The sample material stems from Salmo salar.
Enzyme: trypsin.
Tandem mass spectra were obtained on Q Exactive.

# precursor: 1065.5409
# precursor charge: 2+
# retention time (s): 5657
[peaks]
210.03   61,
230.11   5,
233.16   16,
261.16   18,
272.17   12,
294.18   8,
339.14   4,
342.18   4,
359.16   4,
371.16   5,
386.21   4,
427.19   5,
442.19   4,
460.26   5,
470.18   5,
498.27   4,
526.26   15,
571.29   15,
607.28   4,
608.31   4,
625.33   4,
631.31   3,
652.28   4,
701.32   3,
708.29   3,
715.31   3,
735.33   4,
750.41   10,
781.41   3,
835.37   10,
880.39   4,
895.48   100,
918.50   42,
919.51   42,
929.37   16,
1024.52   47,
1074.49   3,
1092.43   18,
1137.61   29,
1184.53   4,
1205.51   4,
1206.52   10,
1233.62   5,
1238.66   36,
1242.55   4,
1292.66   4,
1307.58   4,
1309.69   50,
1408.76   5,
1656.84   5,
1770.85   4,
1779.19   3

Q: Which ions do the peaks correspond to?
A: 272.17 is y2 +PR, 386.21 is y3 +N, 571.29 is y5 +NA, 895.48 is y8 +PNI, 1024.52 is y9 +E, 1137.61 is y10 +L, 1238.66 is y11 +T, 1309.69 is y12 +A, 1408.76 is y13 +V, 1770.85 is y16 +DSC[+57.0215], 261.16 is b2 +IF, 1292.66 is y12-NH3, 233.16 is a2, 342.18 is NIN internal

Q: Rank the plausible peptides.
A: IFVDSC[+57.0215]VATLEPNINANPR
How sure: 99%
Could also be: none